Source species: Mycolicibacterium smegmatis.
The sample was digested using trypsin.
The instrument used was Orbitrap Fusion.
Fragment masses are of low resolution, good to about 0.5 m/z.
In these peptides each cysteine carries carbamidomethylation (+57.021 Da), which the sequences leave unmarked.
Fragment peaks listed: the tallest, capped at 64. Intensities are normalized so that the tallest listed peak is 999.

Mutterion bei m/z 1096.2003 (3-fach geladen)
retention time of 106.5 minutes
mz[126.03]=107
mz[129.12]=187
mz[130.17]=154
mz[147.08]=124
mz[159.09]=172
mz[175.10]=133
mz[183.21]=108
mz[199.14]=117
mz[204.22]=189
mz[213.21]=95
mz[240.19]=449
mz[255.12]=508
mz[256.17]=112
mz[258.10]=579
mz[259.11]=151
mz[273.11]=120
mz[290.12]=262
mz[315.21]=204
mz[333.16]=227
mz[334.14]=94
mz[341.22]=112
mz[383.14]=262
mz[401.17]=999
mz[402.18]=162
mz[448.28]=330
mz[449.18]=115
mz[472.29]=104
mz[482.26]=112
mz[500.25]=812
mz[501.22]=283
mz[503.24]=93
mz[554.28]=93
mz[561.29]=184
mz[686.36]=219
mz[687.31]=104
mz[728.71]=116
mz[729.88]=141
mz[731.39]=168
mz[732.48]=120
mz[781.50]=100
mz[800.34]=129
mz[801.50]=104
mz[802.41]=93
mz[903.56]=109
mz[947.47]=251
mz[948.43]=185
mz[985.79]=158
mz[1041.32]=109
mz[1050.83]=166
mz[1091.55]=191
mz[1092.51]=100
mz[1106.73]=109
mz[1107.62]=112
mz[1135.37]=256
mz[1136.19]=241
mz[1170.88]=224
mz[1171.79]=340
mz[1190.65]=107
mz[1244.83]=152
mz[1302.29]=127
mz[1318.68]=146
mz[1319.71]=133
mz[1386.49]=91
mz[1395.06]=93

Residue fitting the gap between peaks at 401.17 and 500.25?
It works out to 99.08, which fits valine (V) (residue mass 99.07).

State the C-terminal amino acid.
The residue is lysine (K).

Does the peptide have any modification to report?
Yes. Mods: acetylation on the N-terminus.

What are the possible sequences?
#1 [Acetyl]-TEQVWNFAGIEGGASEIHGAVSTTAGLLDEGK (prob. 0.99)

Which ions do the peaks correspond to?
147.08 (y1), 204.22 (y2), 333.16 (y3), 448.28 (y4), 561.29 (y5), 731.39 (y7), 802.41 (y8), 903.56 (y9), 1091.55 (y11), 1190.65 (y12), 1318.68 (y14), 985.79 (y21++), 1106.73 (y23++), 1135.37 (y24++), 1170.88 (y25++), 273.11 (b2), 401.17 (b3), 500.25 (b4), 686.36 (b5), 800.34 (b6), 947.47 (b7), 129.12 (y1-H2O), 315.21 (y3-H2O), 255.12 (b2-H2O), 383.14 (b3-H2O), 482.26 (b4-H2O), 472.29 (a4), 159.09 (imm W), 402.18 (b3 isotope), 449.18 (y4 isotope), 501.22 (b4 isotope), 687.31 (b5 isotope), 948.43 (b7 isotope), 1092.51 (y11 isotope), 1319.71 (y14 isotope)

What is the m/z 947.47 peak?
m/z 947.47 represents b7, namely the first 7 residues (TEQVWNF), charge 1+.

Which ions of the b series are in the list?
b2, b3, b4, b5, b6 and b7.